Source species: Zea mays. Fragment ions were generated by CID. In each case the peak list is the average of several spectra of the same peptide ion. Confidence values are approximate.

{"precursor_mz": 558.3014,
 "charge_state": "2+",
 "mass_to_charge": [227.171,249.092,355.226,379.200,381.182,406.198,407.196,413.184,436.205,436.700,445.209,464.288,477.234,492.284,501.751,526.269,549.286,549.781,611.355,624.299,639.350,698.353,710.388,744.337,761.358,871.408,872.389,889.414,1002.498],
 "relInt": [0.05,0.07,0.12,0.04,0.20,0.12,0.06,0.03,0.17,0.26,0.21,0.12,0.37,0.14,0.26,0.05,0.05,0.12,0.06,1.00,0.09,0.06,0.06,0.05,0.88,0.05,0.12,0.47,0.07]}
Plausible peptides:
1. LLQHFASGSR	0.99
Modified residues: none
Chemical formula: C49H78N16O14
Calculated monoisotopic mass: 1114.5883 Da
Explained intensity: 98%
Cleavages seen: 6 of 9
Residues whose order the peaks leave open: S7-R10
What each peak is:
227.17,b2
355.23,b3
379.20,int(LQH)
381.18,y7++
406.20,y4
407.20,y4 isotope
413.18,int(QHF)
436.21,y8-H2O++
436.70,y8-NH3++
445.21,y8++
464.29,a4
477.23,y5
492.28,b4
501.75,y9++
526.27,int(LQHF)
549.29,precursor-H2O++
549.78,precursor-NH3++
611.36,a5
624.30,y6
639.35,b5
710.39,b6
744.34,y7-NH3
761.36,y7
871.41,y8-H2O
872.39,y8-NH3
889.41,y8
1002.50,y9